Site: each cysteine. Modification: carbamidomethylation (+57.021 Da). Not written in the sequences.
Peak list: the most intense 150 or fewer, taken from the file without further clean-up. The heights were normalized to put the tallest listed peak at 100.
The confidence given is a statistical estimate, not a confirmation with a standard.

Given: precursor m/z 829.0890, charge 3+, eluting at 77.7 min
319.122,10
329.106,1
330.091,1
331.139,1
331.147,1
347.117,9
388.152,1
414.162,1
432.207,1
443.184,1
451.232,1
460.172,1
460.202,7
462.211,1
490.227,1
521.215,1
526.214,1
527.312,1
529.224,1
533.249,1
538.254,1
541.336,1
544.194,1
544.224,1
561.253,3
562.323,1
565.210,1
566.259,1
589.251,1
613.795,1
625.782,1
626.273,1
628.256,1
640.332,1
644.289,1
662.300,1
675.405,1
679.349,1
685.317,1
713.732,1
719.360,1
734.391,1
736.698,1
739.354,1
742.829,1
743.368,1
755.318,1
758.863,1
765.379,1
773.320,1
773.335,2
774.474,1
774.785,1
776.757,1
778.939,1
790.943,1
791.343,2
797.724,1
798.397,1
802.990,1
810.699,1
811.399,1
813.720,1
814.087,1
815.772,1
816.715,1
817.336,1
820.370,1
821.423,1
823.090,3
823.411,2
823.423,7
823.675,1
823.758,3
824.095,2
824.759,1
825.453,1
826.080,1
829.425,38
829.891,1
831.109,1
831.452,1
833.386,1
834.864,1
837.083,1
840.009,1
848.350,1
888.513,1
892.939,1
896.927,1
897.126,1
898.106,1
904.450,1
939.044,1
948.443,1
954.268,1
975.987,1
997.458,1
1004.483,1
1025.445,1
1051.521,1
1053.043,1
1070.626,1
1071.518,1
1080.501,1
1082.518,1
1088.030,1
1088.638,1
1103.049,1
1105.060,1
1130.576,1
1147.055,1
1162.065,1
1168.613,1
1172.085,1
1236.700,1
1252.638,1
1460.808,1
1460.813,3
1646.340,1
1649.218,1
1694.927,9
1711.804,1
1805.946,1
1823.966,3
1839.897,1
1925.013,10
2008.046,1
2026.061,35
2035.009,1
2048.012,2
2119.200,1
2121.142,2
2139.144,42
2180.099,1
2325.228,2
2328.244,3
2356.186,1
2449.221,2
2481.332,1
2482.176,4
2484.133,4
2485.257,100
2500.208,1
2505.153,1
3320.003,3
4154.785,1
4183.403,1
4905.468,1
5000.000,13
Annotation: 562.323 -> y5, 675.405 -> y6 +L, 774.474 -> y7 +V, 888.513 -> y8 +N, 1088.638 -> y10 +SI, 1460.813 -> y13 +PQF, 1694.927 -> y15 +PH, 1823.966 -> y16 +E, 1925.013 -> y17 +T, 2026.061 -> y18 +T, 2139.144 -> y19 +L, 2325.228 -> y20 +W, 347.117 -> b2 +CW, 460.202 -> b3 +L, 561.253 -> b4 +T, 662.300 -> b5 +T, 791.343 -> b6 +E, 1025.445 -> b8 +PH, 625.782 -> b10++ +PQ, 742.829 -> b12++ +FS, 1711.804 -> b14 +IN, 1070.626 -> y10-H2O, 1805.946 -> y16-H2O, 2008.046 -> y18-H2O, 2121.142 -> y19-H2O, 329.106 -> b2-H2O, 644.289 -> b5-H2O, 773.335 -> b6-H2O, 896.927 -> b15-H2O++, 319.122 -> a2, 432.207 -> a3, 997.458 -> a8, 823.090 -> parent-H2O+++, 823.411 -> parent-NH3+++, 2485.257 -> parent, 823.423 -> parent-H2O+++ M+1, 823.758 -> parent-H2O+++ M+2, 824.095 -> parent-H2O+++ M+3
Sequence: CWLTTEPHPQFSINVLQSSIK (high)
PTMs: only the fixed ones
Cleavages seen: 14 of 20
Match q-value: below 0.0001

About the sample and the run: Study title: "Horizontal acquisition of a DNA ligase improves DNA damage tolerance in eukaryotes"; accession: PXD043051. Source species: Adineta vaga. Protease: trypsin. What were the spectra measured on? timsTOF Pro.